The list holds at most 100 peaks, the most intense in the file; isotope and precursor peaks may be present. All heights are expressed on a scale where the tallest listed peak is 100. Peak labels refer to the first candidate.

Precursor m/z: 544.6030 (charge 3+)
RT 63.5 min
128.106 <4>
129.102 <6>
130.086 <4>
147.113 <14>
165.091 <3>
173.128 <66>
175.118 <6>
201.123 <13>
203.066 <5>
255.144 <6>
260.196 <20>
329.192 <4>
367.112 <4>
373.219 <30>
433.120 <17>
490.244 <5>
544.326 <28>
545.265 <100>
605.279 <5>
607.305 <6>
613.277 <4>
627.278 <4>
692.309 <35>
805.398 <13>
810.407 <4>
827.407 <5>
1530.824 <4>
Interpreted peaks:
* 147.113 = y1+
* 260.196 = y2+
* 605.279 = y5+
* 692.309 = y6+
* 805.398 = y7+
* 607.305 = y11++
* 201.123 = b2+
* 613.277 = b6+
* 827.407 = b8+
* 129.102 = y1-H2O+
* 130.086 = y1-NH3+
* 173.128 = a2+
* 203.066 = int(SD)
* 433.120 = int(SDDD)
Match: TVM[+15.9949]AHGTLLSDDDIK
Match probability: 99%
Modifications: oxidation on M3 | Calculated monoisotopic mass: 1630.7872 Da | Share of listed intensity explained: 51% | Backbone bonds with an ion: 8 of 14 | Neutral mass: 1630.787 Da | Residues whose order the peaks leave open: T1-V2, M3-A4, H5-G6, T7-L8

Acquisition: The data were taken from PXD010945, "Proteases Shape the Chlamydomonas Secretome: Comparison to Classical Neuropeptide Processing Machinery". Species sampled: Chlamydomonas reinhardtii. Soluble mating secretome separated by SDS-PAGE, gel slices in-gel digested with trypsin; nanoUPLC C18 reversed-phase, 3-35% acetonitrile gradient, Orbitrap Fusion DDA; Mascot search. Sample details: material: soluble secretome of mating gametes; extract: SDS-PAGE gel slice, tryptic digest. Peptides were generated by digestion with trypsin. Which instrument? Orbitrap Fusion.